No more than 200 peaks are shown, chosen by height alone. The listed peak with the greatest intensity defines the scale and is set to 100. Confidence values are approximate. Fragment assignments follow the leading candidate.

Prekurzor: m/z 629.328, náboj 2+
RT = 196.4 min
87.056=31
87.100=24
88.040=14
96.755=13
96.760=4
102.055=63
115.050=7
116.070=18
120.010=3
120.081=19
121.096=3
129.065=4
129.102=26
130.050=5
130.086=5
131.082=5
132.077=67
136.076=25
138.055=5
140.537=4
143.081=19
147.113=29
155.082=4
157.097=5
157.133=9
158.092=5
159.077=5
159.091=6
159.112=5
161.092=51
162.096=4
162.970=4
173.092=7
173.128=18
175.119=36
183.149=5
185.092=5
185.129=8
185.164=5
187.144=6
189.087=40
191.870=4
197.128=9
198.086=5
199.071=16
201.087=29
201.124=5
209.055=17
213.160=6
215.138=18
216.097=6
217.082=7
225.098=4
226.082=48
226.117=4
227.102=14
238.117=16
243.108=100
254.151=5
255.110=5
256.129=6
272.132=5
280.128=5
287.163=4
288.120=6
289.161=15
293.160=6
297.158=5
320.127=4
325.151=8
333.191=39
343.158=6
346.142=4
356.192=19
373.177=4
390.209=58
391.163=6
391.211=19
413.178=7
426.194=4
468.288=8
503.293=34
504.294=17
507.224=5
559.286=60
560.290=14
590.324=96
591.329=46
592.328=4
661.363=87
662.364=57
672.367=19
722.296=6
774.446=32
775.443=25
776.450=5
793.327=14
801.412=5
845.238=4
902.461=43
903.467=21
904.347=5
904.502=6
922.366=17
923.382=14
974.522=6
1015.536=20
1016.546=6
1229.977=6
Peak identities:
147.113  y1
333.191  y2
559.286  y4
672.367  y5
801.412  y6
902.461  y7
1015.536  y8
243.108  b2
356.192  b3
129.102  y1-H2O
130.086  y1-NH3
225.098  b2-H2O
226.082  b2-NH3
87.056  a1
413.178  internal PEW
102.055  immonium E
159.091  immonium W
560.290  y4 isotope
903.467  y7 isotope
1016.546  y8 isotope
Best candidate: NQLTELPEWK
Conf.: 99%
Formula: C57H88N14O18 | Matched intensity: 31% | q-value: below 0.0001 | Protein: Glucose-6-phosphate isomerase (TRIADDRAFT_19465, B3RJ35) | Residues: 6-15 | Precursor neutral mass: 1256.641 Da

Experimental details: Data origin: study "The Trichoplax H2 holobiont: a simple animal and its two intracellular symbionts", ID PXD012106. This one is from Trichoplax sp. H2. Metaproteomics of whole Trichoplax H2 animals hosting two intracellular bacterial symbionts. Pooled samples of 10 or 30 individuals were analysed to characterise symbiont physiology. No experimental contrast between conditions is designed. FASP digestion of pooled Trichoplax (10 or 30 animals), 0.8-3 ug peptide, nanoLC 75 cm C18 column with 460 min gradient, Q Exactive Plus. Conditions of this sample: material: whole animals. Proteolysis: trypsin. MS/MS fragmentation: HCD.